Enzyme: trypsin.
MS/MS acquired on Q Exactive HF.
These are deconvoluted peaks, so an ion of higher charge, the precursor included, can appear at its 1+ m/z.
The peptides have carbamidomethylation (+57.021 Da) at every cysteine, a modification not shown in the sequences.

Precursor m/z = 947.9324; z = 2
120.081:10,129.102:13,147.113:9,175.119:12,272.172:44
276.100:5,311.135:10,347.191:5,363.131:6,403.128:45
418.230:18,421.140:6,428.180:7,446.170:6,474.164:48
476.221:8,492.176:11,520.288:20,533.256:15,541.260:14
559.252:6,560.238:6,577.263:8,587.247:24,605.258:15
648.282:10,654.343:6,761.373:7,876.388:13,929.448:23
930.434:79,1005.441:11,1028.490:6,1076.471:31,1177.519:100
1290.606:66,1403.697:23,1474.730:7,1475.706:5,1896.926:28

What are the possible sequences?
ESGM(+15.99)ALITAEDLDDAAEK
Confidence: firm, 99%

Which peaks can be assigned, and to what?
y1-H2O (129.102), y1 (147.113), int(GM(+15.99)A) (276.100), y3 (347.191), int(SGM(+15.99)A) (363.131), b4-H2O (403.128), y4 (418.230), b4 (421.140), b5-CH4SO (428.180), b5-H2O (474.164), b5 (492.176), y5 (533.256), b6-CH4SO (541.260), a6 (577.263), b6-H2O (587.247), b6 (605.258), y6 (648.282), b7-CH4SO (654.343), y7 (761.373), y8 (876.388), y9 (1005.441), y10 (1076.471), y11 (1177.519), y12 (1290.606), y13 (1403.697), y14 (1474.730)

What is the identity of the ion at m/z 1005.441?
The signal at m/z 1005.441 corresponds to y9, namely the last 9 residues (EDLDDAAEK), charge 1+.